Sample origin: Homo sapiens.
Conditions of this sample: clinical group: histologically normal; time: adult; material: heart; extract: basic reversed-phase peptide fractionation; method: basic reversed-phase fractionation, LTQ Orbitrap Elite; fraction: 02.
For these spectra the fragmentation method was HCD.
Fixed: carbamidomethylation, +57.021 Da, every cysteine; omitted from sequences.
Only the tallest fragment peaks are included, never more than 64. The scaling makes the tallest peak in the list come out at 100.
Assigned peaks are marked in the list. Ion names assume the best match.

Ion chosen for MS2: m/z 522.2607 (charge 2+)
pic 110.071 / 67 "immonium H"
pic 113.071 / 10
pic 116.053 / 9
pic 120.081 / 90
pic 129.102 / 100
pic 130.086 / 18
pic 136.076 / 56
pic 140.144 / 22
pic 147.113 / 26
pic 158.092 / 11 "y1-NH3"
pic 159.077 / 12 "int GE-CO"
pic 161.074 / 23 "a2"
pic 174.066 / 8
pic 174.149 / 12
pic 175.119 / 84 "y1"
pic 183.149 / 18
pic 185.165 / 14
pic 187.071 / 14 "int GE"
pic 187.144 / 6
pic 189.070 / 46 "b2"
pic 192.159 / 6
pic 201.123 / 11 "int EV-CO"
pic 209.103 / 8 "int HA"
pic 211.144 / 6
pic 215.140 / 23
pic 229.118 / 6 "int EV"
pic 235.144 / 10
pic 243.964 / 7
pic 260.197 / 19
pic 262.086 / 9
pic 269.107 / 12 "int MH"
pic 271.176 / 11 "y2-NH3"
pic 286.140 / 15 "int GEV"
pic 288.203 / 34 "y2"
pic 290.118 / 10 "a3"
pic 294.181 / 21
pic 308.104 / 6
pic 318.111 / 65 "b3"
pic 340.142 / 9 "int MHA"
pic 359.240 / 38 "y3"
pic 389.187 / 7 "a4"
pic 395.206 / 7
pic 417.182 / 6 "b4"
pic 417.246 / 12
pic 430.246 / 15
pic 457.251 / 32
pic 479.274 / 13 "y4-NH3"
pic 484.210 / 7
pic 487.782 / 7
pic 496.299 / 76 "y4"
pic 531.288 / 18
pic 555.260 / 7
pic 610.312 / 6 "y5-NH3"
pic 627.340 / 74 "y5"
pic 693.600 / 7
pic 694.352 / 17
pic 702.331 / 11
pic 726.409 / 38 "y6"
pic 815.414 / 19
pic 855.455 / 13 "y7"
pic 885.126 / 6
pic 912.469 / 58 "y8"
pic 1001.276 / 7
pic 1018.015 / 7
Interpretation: MGEVMHALR
Confidence in the match: 99%
PTMs: none; Molecular formula: C43H74N14O12S2; Monoisotopic mass: 1042.5052 Da; Precursor error: +1.6 ppm; Organism: Homo sapiens; Neutral mass: 1042.507 Da; Order taken from the database: none